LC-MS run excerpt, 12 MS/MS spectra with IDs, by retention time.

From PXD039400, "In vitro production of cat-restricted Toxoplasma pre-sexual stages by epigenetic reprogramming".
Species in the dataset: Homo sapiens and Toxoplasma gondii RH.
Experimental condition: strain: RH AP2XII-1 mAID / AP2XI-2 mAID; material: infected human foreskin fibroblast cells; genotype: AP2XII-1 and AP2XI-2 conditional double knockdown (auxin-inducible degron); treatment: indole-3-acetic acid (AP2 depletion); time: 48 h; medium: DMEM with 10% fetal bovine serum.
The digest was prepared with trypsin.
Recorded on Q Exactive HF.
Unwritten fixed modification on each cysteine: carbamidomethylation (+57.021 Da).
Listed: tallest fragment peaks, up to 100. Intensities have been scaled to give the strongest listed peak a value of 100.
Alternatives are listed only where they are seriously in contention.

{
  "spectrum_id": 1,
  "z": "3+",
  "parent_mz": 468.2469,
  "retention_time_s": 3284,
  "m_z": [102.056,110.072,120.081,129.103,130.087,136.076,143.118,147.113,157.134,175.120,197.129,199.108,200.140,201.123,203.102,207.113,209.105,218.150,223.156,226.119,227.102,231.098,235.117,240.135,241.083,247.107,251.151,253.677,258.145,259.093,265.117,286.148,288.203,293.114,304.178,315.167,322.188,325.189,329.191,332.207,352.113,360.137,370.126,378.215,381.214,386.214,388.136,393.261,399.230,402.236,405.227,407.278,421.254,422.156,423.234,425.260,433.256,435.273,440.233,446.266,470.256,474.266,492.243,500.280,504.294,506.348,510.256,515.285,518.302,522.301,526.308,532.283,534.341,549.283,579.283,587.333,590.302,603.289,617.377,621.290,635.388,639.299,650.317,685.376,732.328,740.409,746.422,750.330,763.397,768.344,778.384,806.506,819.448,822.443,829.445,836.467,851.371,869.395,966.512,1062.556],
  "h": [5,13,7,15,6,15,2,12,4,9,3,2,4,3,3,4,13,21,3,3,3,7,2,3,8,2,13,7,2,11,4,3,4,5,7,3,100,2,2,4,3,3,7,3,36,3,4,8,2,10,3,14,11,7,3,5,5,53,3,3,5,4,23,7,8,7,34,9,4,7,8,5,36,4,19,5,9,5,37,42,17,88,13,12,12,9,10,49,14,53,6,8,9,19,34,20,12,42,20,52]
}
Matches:
#1 LAHLVTEEEYAK	very high
Interpreted peaks: Imm-E = 102.056, Imm-H = 110.072, y1-H2O = 129.103, y1-NH3 = 130.087, Imm-Y = 136.076, y1 = 147.113, a2 = 157.134, y2-H2O = 200.140, y2-NH3 = 201.123, int. TE-CO = 203.102, int. AH = 209.105, y2 = 218.150, int. HL-CO = 223.156, int. TE = 231.098, int. EE-H2O = 241.083, int. HL = 251.151, int. EE = 259.093, int. EY-CO = 265.117, int. EY = 293.114, b3-H2O = 304.178, b3 = 322.188, int. EEE-H2O = 370.126, y3 = 381.214, int. EEE = 388.136, a4 = 407.278, int. AHLV = 421.254, int. EEY = 422.156, b4 = 435.273, y4-H2O = 492.243, a5 = 506.348, y4 = 510.256, b5 = 534.341, b6-H2O = 617.377, y5-H2O = 621.290, b6 = 635.388, y5 = 639.299, b7-H2O = 746.422, y6-H2O = 750.330, y6 = 768.344, y7 = 869.395

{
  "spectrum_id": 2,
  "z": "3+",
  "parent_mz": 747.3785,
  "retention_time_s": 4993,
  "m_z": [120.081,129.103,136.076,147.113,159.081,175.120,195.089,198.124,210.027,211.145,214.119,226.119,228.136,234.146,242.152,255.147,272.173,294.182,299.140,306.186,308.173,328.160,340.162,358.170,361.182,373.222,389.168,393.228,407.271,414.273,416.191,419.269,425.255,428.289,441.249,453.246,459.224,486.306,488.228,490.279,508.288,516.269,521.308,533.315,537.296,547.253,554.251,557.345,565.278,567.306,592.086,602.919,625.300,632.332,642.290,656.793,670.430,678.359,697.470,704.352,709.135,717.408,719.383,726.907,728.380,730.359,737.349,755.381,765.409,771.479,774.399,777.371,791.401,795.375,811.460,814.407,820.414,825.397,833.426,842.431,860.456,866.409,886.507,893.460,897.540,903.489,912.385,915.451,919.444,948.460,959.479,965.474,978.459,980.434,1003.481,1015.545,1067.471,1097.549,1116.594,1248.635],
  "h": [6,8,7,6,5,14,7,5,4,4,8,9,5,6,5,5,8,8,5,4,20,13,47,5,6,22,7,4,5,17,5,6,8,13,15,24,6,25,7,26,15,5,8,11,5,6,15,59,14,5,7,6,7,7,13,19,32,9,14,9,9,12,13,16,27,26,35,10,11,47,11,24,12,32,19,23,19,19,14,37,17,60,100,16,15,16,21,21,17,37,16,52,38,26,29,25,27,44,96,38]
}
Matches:
#1 GHLLSPNGGGSM(ox)TEDTLAITPR	high
Interpreted peaks: y1 = 175.120, b2 = 195.089, y2-NH3 = 255.147, y2 = 272.173, b3 = 308.173, y3 = 373.222, y4 = 486.306, b5-H2O = 490.279, b5 = 508.288, b12-NH3++ = 554.251, y5 = 557.345, y6 = 670.430, y13++ = 704.352, b7 = 719.383, y7 = 771.479, b9 = 833.426, y8 = 886.507, b11-H2O = 959.479, y9 = 1015.545, y10 = 1116.594

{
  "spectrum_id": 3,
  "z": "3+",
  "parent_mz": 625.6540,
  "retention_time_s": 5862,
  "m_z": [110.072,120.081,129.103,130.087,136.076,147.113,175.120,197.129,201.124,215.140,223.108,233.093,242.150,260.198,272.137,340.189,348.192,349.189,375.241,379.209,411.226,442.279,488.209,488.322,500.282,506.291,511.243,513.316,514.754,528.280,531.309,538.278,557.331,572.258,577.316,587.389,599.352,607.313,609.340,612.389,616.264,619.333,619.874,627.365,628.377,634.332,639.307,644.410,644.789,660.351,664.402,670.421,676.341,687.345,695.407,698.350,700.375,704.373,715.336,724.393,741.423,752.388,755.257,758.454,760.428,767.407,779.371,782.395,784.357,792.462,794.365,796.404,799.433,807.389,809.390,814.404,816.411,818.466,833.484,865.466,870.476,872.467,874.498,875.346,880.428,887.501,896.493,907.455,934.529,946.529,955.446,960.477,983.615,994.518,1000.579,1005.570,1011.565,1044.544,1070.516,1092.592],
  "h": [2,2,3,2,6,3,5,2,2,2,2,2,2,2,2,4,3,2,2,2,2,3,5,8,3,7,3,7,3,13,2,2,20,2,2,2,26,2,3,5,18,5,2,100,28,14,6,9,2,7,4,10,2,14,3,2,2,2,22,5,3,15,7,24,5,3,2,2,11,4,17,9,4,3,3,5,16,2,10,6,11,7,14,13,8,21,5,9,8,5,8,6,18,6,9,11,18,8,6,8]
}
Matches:
#1 TRDDQVCLENGVLTVR	very high
Interpreted peaks: y1 = 175.120, y3 = 375.241, b4 = 488.209, y4 = 488.322, y5 = 587.389, b5 = 616.264, y6 = 644.410, b11++ = 644.789, a6 = 687.345, b6 = 715.336, y7-NH3 = 741.423, y7 = 758.454, y14++ = 809.390, y8-NH3 = 870.476, y8 = 887.501, y9 = 1000.579

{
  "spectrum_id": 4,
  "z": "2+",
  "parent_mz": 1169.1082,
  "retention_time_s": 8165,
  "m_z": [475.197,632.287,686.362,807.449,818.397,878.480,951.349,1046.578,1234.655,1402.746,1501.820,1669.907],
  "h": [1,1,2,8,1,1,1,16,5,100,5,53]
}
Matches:
#1 GFAASSFPAVPASTPAAPAGPPGGVR	high
Interpreted peaks: y9 = 807.449, y10 = 878.480, y12 = 1046.578, y14 = 1234.655, y16 = 1402.746, y17 = 1501.820, y19 = 1669.907

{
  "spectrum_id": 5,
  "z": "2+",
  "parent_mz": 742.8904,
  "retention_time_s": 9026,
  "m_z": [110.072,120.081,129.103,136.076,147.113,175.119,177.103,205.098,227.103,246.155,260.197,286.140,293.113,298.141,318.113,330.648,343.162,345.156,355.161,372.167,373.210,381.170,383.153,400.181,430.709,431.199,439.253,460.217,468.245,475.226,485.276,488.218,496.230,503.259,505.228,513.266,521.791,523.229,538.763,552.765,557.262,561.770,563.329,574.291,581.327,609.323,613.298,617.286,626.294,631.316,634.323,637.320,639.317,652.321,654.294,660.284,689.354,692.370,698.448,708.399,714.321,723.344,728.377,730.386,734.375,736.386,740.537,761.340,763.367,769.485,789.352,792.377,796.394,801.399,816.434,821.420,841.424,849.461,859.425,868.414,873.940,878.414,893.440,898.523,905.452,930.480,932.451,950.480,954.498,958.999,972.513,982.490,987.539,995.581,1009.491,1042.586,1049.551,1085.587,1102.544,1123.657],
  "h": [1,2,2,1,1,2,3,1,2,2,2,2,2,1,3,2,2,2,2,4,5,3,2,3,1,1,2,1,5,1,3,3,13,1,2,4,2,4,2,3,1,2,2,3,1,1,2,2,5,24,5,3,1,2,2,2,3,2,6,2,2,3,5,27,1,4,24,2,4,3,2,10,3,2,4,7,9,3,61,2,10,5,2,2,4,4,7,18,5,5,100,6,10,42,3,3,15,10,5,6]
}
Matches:
#1 GLDNILEVGAQEAR	very high
Interpreted peaks: y1 = 175.119, y2 = 246.155, b3 = 286.140, int. LDN = 343.162, b4-NH3 = 383.153, b4 = 400.181, y4 = 503.259, b5 = 513.266, y5-NH3 = 557.262, y5 = 574.291, b6-NH3 = 609.323, y6-H2O = 613.298, y6 = 631.316, y7 = 730.386, precursor-NH3++ = 734.375, y8-H2O = 841.424, y8 = 859.425, y9-H2O = 954.498, y9 = 972.513, y10 = 1085.587
Likely also present: HDAAQHTFTLEIPEGGFPEK (3+, m/z 742.03): y1 = 147.113, y3 = 373.210, b5 = 523.229, y6 = 634.323, b6 = 660.284, y10 = 1102.544

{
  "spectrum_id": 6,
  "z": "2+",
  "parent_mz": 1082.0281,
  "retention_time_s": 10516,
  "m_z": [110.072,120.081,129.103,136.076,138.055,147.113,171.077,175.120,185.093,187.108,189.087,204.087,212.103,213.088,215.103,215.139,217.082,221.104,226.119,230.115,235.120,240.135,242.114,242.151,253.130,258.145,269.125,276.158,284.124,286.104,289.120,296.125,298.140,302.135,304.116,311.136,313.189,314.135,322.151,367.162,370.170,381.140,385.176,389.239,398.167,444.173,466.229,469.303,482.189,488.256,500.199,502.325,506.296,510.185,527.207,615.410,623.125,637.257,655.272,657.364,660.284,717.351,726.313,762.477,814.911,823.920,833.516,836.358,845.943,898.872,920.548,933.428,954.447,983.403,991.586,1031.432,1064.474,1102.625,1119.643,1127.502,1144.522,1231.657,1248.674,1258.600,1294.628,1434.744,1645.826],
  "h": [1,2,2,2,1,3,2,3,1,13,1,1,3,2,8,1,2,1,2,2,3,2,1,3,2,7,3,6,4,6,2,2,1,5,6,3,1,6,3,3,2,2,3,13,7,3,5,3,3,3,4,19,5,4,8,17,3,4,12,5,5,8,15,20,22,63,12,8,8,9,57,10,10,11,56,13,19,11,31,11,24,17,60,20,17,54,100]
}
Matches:
#1 DVSTDPNGEEQASAFLLIEK	very high
Interpreted peaks: Imm-F = 120.081, y1-H2O = 129.103, y1 = 147.113, int. ST-H2O = 171.077, int. DP-CO = 185.093, a2 = 187.108, int. ST = 189.087, int. PN = 212.103, int. DP = 213.088, b2 = 215.103, int. TD = 217.082, int. ASA = 230.115, y2-H2O = 258.145, int. PNG = 269.125, y2 = 276.158, b3-H2O = 284.124, int. STD-H2O = 286.104, int. TDP-H2O = 296.125, b3 = 302.135, int. STD = 304.116, int. TDP = 314.135, b4-H2O = 385.176, y3 = 389.239, int. PNGE = 398.167, int. GEEQ = 444.173, int. LLIE = 469.303, b5-H2O = 500.199, y4 = 502.325, int. PNGEE = 527.207, y5 = 615.410, int. PNGEEQ = 655.272, y6 = 762.477, y15-NH3++ = 814.911, y7 = 833.516, y8 = 920.548, y9 = 991.586, y10-NH3 = 1102.625, y10 = 1119.643, y11-NH3 = 1231.657, y11 = 1248.674, y13 = 1434.744

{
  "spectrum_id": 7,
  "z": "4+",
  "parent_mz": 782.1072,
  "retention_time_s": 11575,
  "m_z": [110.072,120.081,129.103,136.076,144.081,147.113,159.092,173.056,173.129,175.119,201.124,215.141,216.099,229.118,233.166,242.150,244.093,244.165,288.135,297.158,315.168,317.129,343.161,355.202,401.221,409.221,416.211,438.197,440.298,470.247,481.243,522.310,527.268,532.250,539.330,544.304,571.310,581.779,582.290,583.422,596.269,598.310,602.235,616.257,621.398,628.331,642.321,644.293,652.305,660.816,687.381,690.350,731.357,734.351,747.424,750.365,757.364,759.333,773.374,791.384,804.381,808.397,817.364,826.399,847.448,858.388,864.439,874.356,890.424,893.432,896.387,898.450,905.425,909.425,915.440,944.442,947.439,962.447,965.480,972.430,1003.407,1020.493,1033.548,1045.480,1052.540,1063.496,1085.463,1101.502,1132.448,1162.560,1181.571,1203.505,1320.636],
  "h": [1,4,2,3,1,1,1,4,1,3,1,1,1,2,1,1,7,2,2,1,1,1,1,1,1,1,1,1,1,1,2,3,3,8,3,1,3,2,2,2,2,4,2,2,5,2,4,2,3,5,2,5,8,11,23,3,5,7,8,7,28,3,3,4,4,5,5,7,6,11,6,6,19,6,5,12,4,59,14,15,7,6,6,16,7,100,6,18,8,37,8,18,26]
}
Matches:
#1 DGAVDDSRGVEDEEALFSAVTGTGGYSQHR	very high
Interpreted peaks: Imm-H = 110.072, Imm-F = 120.081, Imm-Y = 136.076, b2 = 173.056, int. VT-CO = 173.129, y1 = 175.119, int. VT = 201.124, a3 = 216.099, int. VE = 229.118, b3 = 244.093, a4 = 315.168, b4 = 343.161, y4 = 527.268, y10++ = 532.250, y11++ = 581.779, y13-NH3++ = 652.305, y13++ = 660.816, y14++ = 734.351, y7 = 804.381, y8 = 905.425, y9-H2O = 944.442, y9 = 962.447, b10 = 972.430, y10-H2O = 1045.480, y10 = 1063.496, y11 = 1162.560, y13 = 1320.636

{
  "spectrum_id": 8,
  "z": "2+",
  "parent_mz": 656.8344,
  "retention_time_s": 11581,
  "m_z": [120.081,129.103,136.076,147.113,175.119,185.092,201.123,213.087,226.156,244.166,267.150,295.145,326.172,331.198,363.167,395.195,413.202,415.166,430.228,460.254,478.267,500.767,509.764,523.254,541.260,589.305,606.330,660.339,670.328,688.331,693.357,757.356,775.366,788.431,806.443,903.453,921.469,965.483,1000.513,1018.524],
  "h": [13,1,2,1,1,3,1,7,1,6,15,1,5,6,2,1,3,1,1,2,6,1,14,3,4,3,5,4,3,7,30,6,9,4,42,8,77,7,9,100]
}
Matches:
#1 FFPDLSQFSPK	very high
Interpreted peaks: Imm-F = 120.081, y1-H2O = 129.103, y1 = 147.113, int. SP = 185.092, int. LS = 201.123, int. PD = 213.087, y2-H2O = 226.156, y2 = 244.166, a2 = 267.150, b2 = 295.145, int. PDL = 326.172, y3 = 331.198, int. SQF = 363.167, int. PDLS = 413.202, y4-H2O = 460.254, y4 = 478.267, y9++ = 509.764, int. PDLSQ = 541.260, y5-NH3 = 589.305, y5 = 606.330, int. PDLSQF = 688.331, y6 = 693.357, y7-H2O = 788.431, y7 = 806.443, y8-H2O = 903.453, y8 = 921.469, y9-H2O = 1000.513, y9 = 1018.524

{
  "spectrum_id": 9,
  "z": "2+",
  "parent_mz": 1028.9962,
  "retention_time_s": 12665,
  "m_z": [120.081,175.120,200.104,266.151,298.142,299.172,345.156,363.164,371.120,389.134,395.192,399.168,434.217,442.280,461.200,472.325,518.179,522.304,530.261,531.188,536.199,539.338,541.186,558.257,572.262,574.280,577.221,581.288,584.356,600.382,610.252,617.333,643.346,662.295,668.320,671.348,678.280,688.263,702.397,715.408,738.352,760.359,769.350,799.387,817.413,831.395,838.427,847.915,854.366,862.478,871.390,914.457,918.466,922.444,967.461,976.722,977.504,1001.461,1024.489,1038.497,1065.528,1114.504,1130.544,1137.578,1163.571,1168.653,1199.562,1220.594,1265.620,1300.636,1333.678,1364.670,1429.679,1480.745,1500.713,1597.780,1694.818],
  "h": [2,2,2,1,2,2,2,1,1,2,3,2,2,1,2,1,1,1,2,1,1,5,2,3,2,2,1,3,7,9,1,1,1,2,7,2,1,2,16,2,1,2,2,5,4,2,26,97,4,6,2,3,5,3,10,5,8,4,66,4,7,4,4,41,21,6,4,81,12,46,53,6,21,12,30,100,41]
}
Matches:
#1 FTNPPAEYLGEGLSFCVR	very high
Interpreted peaks: Imm-F = 120.081, y1 = 175.120, int. PPA = 266.151, int. PAE = 298.142, b3-H2O = 345.156, b3 = 363.164, int. PPAE = 395.192, y3 = 434.217, int. PAEY = 461.200, int. PPAEY = 558.257, y4 = 581.288, y5 = 668.320, y14++ = 799.387, y7 = 838.427, y15++ = 847.915, y8 = 967.461, y9 = 1024.489, y10 = 1137.578, y11 = 1300.636, y12 = 1429.679, y13 = 1500.713, y14 = 1597.780, y15 = 1694.818

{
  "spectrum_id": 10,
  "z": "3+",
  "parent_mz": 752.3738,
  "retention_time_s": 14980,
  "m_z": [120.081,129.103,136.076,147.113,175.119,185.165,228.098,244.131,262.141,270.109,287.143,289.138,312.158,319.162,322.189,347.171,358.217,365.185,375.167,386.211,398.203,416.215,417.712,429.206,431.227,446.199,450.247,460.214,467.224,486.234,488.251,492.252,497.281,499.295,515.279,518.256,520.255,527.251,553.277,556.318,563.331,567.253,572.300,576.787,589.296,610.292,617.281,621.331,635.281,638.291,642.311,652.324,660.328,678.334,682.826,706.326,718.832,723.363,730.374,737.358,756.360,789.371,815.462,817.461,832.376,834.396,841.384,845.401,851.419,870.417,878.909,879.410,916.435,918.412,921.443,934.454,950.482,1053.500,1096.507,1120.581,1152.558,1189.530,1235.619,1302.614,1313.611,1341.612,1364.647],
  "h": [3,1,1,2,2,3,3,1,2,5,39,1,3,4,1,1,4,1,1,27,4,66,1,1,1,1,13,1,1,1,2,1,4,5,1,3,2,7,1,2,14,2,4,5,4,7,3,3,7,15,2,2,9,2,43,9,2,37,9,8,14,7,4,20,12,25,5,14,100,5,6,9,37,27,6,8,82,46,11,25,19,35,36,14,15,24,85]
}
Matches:
#1 (ac)-MLVLGSTFPDVHADASGVPGDK	very high
Interpreted peaks: Imm-F = 120.081, y1-H2O = 129.103, y1 = 147.113, y2-H2O = 244.131, y2 = 262.141, int. PGD = 270.109, b2 = 287.143, int. PDV = 312.158, y3 = 319.162, a3 = 358.217, b3 = 386.211, y4-H2O = 398.203, y4 = 416.215, b4 = 499.295, y5 = 515.279, int. PDVHA = 520.255, y11++ = 527.251, b5 = 556.318, y6 = 572.300, y12++ = 576.787, int. PDVHAD = 635.281, y7-NH3 = 642.311, y14++ = 682.826, y8 = 730.374, y15++ = 756.360, y9 = 845.401, y18++ = 878.909, y18++ iso1 = 879.410, y10 = 916.435, y11 = 1053.500, y12 = 1152.558, y14 = 1364.647
Likely also present: SKGSSAAAEEVDGLVQCLGAFR (3+, m/z 751.37): y1 = 175.119, y2 = 322.189, y4 = 450.247, b6 = 518.256, y5 = 563.331, b7 = 589.296, b8 = 660.328, y6 = 723.363, b9 = 789.371, y7 = 851.419, b10 = 918.412, b13 = 1189.530, y11 = 1235.619, b14 = 1302.614

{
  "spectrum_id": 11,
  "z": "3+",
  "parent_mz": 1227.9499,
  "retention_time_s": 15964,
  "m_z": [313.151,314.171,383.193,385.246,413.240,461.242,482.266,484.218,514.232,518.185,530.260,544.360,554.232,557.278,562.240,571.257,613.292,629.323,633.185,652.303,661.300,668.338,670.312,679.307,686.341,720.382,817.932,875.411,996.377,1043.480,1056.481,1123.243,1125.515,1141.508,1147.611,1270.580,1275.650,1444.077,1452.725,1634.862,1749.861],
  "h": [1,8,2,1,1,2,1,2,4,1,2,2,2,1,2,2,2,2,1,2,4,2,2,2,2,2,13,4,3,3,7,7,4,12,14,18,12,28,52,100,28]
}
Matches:
#1 VVDVFSMPQSGNSVSVEAVDPVYQTEMLEQLKR	high
Interpreted peaks: int. PQS = 313.151, b3 = 314.171, int. AVDP = 383.193, a4 = 385.246, b4 = 413.240, int. VDVF = 461.242, int. PQSGN = 484.218, y4 = 544.360, b6-H2O = 629.323, y13++ = 817.932, y9 = 1147.611, y26++ = 1452.725, y13 = 1634.862, y14 = 1749.861

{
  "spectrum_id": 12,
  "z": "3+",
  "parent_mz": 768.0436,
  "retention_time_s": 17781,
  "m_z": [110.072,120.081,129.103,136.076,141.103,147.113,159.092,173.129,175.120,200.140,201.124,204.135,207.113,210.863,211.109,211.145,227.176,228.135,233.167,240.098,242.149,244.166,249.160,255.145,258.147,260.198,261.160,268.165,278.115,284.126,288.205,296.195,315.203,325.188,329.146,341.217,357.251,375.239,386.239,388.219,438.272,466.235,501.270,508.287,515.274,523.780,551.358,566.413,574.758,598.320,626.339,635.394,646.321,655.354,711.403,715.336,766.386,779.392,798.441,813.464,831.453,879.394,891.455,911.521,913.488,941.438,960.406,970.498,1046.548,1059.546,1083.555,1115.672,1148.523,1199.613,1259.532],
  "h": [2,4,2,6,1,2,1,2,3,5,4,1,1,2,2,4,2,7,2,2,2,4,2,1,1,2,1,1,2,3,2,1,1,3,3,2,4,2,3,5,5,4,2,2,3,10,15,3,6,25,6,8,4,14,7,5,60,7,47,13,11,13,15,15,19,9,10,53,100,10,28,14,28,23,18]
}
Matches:
#1 NISSVYNYYDIGDYFISIR	very high
Interpreted peaks: Imm-F = 120.081, Imm-Y = 136.076, y1 = 175.120, a2 = 200.140, b2-NH3 = 211.109, b2 = 228.135, y2 = 288.205, y3 = 375.239, b5 = 501.270, y5 = 635.394, b6-H2O = 646.321, y6 = 798.441, y7 = 913.488, b8 = 941.438, y8 = 970.498